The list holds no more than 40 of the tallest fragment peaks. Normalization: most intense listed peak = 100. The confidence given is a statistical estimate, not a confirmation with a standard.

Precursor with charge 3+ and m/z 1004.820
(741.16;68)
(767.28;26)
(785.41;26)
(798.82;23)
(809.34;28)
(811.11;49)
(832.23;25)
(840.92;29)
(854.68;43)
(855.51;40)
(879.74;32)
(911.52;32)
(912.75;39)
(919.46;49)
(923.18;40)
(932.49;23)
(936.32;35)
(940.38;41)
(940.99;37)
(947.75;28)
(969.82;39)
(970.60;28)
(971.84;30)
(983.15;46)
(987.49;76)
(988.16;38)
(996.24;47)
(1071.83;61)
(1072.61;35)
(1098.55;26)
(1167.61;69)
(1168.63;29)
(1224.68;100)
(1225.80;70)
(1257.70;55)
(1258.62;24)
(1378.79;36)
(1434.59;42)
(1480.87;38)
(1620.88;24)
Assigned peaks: {"1167.61": "y9", "1620.88": "y14", "811.11": "y14²⁺", "854.68": "y15²⁺ +S", "936.32": "y16²⁺ +Y", "1071.83": "y19²⁺ +SLA", "919.46": "y24³⁺", "971.84": "y17²⁺ or b18²⁺", "1168.63": "y9 isotope"}
Rank 1: (cam)-VTNKEELSLAYSPGVAEPC(cam)KDIYEDK
Estimated confidence: 0.25
Also possible: VTNK(cam)EELSLAYSPGVAEPC(cam)KDIYEDK (confidence 0.05); something else (confidence 0.70)
Precursor neutral mass: 3011.438 Da

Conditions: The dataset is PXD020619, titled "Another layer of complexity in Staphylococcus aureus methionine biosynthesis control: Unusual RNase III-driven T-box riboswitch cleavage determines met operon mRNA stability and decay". The sample originates from Staphylococcus aureus subsp. aureus str. Newman. The sample: strain: Newman; material: cells; medium: chemically defined medium without methionine; treatment: methionine addition after methionine deprivation; dose: 10 mM methionine; time: 240 min after methionine addition; method: Orbitrap Elite, label-free. Cleavage enzyme: trypsin. Ions fragmented via CID. MS2 resolution: low (0.5 m/z tolerance).